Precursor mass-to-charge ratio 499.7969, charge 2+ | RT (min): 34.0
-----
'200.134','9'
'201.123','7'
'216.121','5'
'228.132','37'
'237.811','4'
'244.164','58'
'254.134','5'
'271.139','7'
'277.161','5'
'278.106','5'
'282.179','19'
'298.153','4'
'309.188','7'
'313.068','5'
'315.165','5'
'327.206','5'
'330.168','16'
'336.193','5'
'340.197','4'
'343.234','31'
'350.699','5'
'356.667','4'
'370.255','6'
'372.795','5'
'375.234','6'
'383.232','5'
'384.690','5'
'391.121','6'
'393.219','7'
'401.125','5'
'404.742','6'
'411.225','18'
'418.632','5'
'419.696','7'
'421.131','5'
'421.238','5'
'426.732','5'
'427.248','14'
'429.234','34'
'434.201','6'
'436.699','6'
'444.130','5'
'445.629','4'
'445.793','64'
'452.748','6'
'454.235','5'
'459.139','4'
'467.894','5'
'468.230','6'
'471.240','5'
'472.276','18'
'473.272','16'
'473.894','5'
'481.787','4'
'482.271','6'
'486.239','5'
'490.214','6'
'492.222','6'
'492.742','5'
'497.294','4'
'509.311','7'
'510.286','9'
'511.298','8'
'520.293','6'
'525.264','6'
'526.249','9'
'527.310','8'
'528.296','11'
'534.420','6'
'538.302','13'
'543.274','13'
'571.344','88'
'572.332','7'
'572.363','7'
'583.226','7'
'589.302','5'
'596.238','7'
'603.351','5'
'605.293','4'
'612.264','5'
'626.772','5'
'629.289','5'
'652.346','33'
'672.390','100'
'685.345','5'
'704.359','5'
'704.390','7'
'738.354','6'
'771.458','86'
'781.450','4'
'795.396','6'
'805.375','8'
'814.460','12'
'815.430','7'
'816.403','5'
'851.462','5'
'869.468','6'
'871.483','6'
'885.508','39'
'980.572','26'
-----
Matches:
#1 LNVTVEVPK: 99%
PTMs: none
Chemical formula: C45H79N11O14
Calculated mass: 997.5808 Da
Species: Caulobacter vibrioides
Precursor neutral mass: 997.579 Da
Specificity: one end was not made by the enzyme
Identified fragments:
* 672.39 = y6
* 571.34 = y5
* 771.46 = y7
* 244.16 = y2
* 885.51 = y8
* 228.13 = b2
* 429.23 = internal-VTVE
* 343.23 = y3
* 472.28 = y4
* 411.23 = b4-NH3
* 510.29 = b5-NH3
* 527.31 = b5
* 201.12 = internal-VT
* 309.19 = b3-H2O
* 509.31 = b5-H2O
* 327.21 = b3
* 315.17 = internal-NVT

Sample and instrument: The sample was prepared from Caulobacter vibrioides NA1000. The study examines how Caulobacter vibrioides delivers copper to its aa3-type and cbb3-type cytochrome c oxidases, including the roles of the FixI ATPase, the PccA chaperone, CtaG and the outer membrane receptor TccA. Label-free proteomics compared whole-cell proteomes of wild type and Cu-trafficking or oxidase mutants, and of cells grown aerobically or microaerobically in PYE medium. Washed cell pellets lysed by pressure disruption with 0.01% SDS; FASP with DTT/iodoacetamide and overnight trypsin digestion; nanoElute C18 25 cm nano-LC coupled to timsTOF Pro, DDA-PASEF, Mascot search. Conditions of this sample: strain: NA1000; material: whole cells. For digestion, trypsin was used. The measurements were made on timsTOF Pro.